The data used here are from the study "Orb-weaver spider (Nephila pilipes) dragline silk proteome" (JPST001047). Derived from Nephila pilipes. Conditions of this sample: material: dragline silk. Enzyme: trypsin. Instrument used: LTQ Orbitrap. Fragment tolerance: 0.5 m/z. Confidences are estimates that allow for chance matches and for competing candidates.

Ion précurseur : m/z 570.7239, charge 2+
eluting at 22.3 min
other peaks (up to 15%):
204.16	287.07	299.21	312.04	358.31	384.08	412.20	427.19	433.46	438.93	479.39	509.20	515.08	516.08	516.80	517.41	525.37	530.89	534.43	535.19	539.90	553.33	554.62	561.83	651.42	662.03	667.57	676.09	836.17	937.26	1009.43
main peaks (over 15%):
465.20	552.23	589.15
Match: NTC[+57.0215]NVSC[+57.0215]TGQ - confident
Formula: C41H69N15O19S2
Calculated mass: 1139.4336 Da
Explained intensity: 83%
Bond coverage: 3 of 9
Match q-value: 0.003
Specificity: one end was not made by the enzyme
Fragment annotation:
552.23	y5
465.20	y4
589.15	b5
676.09	b6
561.83	precursor-H2O++
553.33	y5 isotope
836.17	b7